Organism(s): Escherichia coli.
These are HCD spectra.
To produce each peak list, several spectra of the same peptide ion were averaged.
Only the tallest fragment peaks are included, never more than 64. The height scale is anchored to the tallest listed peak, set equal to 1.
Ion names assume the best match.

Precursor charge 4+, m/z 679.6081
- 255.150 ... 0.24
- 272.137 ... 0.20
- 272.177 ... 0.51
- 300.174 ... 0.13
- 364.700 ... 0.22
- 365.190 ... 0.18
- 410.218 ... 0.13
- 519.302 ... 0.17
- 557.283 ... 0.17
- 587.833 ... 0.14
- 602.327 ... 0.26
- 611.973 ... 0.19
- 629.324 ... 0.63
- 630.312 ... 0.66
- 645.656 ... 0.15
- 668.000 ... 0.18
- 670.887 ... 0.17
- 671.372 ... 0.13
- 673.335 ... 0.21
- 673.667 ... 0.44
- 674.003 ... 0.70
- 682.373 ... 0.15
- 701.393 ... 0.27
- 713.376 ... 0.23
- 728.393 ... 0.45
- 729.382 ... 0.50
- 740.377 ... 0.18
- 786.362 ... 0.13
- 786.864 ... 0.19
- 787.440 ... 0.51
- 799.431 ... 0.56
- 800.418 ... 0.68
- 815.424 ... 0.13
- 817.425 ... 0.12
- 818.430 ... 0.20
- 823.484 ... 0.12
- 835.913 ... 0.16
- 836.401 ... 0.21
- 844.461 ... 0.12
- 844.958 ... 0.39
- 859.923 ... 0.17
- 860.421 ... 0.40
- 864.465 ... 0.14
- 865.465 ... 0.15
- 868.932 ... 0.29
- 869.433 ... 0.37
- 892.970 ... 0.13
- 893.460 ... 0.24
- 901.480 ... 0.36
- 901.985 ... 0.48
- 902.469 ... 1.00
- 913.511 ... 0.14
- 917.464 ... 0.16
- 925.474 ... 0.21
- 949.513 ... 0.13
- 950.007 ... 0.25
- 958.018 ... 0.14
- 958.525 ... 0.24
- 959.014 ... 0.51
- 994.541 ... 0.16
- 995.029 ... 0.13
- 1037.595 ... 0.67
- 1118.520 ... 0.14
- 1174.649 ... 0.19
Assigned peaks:
* 272.137 = b2
* 365.190 = b6²⁺
* 519.302 = y10²⁺
* 557.283 = y5
* 587.833 = y11²⁺
* 630.312 = b5
* 701.393 = a6
* 713.376 = y7
* 729.382 = b6
* 787.440 = y15²⁺
* 800.418 = b7
* 815.424 = y23³⁺
* 844.958 = y16²⁺
* 892.970 = y17-H2O²⁺
* 893.460 = y17-NH3²⁺
* 901.985 = y17²⁺
* 913.511 = b8
* 949.513 = y18-H2O²⁺
* 950.007 = y18-NH3²⁺
* 958.525 = y18²⁺
* 959.014 = y18²⁺ M+1
* 1037.595 = y10
* 1174.649 = y11
Candidate: RN[Deamidated]MINVALNN[Deamidated]GTLQHPVKGVHTGSR (confidence 45%); or RNMIN[Deamidated]VALNN[Deamidated]GTLQHPVKGVHTGSR (confidence 25%); or RNMINVALN[Deamidated]N[Deamidated]GTLQHPVKGVHTGSR (confidence 15%)